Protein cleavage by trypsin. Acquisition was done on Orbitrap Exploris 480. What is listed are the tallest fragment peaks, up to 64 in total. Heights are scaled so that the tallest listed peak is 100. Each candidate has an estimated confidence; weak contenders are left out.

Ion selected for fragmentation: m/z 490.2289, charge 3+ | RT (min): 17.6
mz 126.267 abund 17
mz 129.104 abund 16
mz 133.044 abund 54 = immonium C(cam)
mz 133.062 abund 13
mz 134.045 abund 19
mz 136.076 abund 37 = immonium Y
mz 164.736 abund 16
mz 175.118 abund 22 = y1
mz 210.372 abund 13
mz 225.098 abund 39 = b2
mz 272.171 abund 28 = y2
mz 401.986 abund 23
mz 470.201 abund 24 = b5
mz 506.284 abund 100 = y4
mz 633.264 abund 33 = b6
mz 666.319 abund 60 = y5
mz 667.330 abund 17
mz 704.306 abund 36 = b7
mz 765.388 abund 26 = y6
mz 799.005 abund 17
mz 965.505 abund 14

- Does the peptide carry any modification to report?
  Yes. To report: carbamidomethylation on C9.

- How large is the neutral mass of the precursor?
  With 1.00728 as the proton mass, (m/z − 1.00728) × 3 = 1467.665 Da.

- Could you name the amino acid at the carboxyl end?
  Arginine (R)

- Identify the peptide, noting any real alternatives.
  SHSSAYAVC[Carbamidomethyl]PHPR
Est. probability: 0.99
Lower-ranked matches: none close

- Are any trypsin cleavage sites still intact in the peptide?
  No missed cleavages.

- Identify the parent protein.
  Dipeptidase (AO090023000428, Q2UHJ0, Aspergillus oryzae), residues 230 to 242.